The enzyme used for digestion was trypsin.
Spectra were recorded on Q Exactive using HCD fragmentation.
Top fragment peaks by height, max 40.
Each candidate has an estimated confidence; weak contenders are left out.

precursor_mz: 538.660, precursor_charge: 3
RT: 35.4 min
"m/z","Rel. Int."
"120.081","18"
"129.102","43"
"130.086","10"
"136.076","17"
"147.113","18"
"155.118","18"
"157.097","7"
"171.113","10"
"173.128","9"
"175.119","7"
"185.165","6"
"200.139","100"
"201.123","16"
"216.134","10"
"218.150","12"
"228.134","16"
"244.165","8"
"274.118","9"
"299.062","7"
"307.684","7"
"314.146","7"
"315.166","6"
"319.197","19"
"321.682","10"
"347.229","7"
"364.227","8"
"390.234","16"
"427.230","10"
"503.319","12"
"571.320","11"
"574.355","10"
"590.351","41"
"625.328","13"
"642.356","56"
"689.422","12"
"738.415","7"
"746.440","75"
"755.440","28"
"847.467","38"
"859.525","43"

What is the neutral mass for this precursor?
From (m/z − 1.00728) × 3 we get 1612.958 Da.

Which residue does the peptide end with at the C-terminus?
The residue is lysine (K).

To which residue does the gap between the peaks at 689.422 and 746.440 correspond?
The residue mass of glycine (G) is 57.021, which matches the gap of 57.018.

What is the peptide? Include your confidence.
SKLGANAILGVSLATAK
Chance of being right: 99%
Not ruled out: -

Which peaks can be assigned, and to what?
200.139 (y_2-H2O), 746.440 (y_8), 642.356 (b_7), 129.102 (y_1-H2O), 859.525 (y_9), 590.351 (y_6), 755.440 (b_8), 319.197 (y_3), 147.113 (y_1), 390.234 (y_4), 201.123 (y_2-NH3), 625.328 (b_7-NH3), 503.319 (y_5), 689.422 (y_7), 218.150 (y_2), 571.320 (b_6), 130.086 (y_1-NH3), 171.113 (LG internal), 216.134 (b_2), 321.682 (b_7++), 738.415 (b_8-NH3), 314.146 (GANA internal), 157.097 (GV internal)

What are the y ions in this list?
y1, y2, y3, y4, y5, y6, y7, y8 and y9.

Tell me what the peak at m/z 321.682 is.
The peak at m/z 321.682 is b_7++: the first 7 residues (SKLGANA), charge 2+.

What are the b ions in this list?
b2, b6, b7 and b8.